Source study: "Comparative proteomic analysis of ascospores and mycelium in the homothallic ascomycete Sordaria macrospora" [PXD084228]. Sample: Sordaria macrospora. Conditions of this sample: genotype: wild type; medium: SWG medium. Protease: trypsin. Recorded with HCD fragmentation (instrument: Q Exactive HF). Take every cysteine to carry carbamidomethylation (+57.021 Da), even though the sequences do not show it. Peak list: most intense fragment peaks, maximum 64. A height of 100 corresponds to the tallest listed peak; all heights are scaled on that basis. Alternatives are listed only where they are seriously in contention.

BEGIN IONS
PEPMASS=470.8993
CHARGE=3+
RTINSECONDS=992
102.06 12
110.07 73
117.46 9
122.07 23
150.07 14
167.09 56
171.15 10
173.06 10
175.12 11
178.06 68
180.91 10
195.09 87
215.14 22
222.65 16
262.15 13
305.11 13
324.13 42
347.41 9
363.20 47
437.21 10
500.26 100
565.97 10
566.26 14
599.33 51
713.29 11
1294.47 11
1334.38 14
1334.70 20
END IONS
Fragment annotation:
500.26 → y4+
195.09 → b2+
110.07 → imm. H
167.09 → a2+
599.33 → y5+
363.20 → y3+
324.13 → b3+
566.26 → b5+
262.15 → y2+
102.06 → imm. E
175.12 → y1+
713.29 → b6+
437.21 → b4+
Candidate: GHELEM[Oxidation]VVHTSR
Reliability: 99%
Elemental formula: C58H95N19O20S
Mass error: +2.8 ppm
Share of listed intensity explained: 67%
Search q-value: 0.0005
Species: Sordaria macrospora
Order taken from the database: G1-H2